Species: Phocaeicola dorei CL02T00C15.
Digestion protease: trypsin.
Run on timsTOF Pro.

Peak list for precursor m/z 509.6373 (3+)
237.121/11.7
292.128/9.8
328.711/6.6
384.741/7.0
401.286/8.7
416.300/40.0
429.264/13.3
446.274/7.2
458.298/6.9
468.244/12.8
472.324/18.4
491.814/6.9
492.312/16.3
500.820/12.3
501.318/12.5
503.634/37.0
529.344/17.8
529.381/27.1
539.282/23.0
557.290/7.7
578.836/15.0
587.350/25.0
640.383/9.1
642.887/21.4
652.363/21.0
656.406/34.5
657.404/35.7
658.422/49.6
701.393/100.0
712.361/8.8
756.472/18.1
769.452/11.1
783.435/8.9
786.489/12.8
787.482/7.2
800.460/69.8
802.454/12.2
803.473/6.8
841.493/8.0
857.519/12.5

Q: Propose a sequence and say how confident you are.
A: EIKDAIAQEILKR (almost certain, 99%)

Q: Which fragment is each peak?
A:
| m/z | ion |
|---|---|
| 384.741 | y_6-H2O 2+ |
| 416.300 | y_3 |
| 429.264 | y_7 2+ |
| 468.244 | b_4-H2O |
| 503.634 | prec-H2O 3+ |
| 529.381 | y_4 |
| 539.282 | b_5-H2O |
| 557.290 | b_5 |
| 578.836 | y_10 2+ |
| 642.887 | y_11 2+ |
| 652.363 | b_6-H2O |
| 658.422 | y_5 |
| 769.452 | y_6-NH3 |
| 786.489 | y_6 |
| 857.519 | y_7 |

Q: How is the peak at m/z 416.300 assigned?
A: At m/z 416.300: y_3, corresponding to the last 3 residues (LKR), charge 1+.

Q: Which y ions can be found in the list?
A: y3, y4, y5, y6, y7, y10 and y11.